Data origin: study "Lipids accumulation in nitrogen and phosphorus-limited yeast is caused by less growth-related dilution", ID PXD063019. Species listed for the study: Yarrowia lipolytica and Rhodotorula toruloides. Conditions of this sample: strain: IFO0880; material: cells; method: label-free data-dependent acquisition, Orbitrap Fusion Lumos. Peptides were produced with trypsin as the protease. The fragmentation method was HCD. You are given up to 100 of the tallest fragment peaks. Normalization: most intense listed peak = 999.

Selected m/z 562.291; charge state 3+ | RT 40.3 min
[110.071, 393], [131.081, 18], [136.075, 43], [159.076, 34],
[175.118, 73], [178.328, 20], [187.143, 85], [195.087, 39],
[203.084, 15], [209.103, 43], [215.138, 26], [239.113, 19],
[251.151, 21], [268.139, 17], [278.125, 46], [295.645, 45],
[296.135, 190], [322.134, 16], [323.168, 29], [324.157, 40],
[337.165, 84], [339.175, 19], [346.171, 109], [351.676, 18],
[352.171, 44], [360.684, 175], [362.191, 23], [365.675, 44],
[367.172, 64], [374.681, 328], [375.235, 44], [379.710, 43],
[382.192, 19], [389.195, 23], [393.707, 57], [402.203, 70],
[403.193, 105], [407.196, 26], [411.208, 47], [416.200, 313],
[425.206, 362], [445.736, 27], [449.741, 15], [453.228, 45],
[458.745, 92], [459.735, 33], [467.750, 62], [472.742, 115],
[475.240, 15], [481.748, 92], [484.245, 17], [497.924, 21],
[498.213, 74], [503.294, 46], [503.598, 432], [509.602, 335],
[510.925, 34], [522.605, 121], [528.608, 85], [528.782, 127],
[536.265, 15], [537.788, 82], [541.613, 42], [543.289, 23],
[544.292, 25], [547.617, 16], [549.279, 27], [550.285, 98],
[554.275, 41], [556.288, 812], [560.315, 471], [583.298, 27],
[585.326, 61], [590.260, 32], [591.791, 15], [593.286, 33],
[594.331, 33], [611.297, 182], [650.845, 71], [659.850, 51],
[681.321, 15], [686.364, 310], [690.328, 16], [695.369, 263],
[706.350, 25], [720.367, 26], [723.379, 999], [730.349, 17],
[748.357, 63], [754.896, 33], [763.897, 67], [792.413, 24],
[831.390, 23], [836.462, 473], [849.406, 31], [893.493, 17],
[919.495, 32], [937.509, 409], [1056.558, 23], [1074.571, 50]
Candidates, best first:
1) TGHAMLHTLYGQSLR (prob. 99%)
Modified residues: none
Calculated mass: 1683.8515 Da
Bonds covered: 13 of 14
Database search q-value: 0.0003
Residues the ladder does not order: S13-L14
Explained peaks: 175.118 y(1), 375.235 y(3), 503.294 y(4), 560.315 y(5), 723.379 y(6), 362.191 y(6)^2, 836.462 y(7), 937.509 y(8), 1074.571 y(9), 537.788 y(9)^2, 594.331 y(10)^2, 659.850 y(11)^2, 695.369 y(12)^2, 763.897 y(13)^2, 509.602 y(13)^3, 792.413 y(14)^2, 528.608 y(14)^3, 159.076 b(2), 296.135 b(3), 367.172 b(4), 498.213 b(5), 611.297 b(6), 748.357 b(7), 374.681 b(7)^2, 849.406 b(8), 425.206 b(8)^2, 481.748 b(9)^2, 591.791 b(11)^2, 543.289 y(5)-17, 706.350 y(6)-17, 919.495 y(8)-18, 1056.558 y(9)-18, 528.782 y(9)-18^2, 585.326 y(10)-18^2, 650.845 y(11)-18^2, 686.364 y(12)-18^2, 754.896 y(13)-18^2, 278.125 b(3)-18, 593.286 b(6)-18, 730.349 b(7)-18, 365.675 b(7)-18^2, 831.390 b(8)-18, 416.200 b(8)-18^2, 472.742 b(9)-18^2, 554.275 b(10)-18^2, 690.328 b(13)-18^2, 131.081 a(2), 268.139 a(3), 339.175 a(4), 583.298 a(6), 556.288 precursor-18^3, 187.143 internal TL-28, 195.087 internal GH, 203.084 internal AM, 209.103 internal HA, 215.138 internal TL, 239.113 internal HT, 251.151 internal LH, 382.192 internal MLH, 453.228 internal HAML, 110.071 imm H, 136.075 imm Y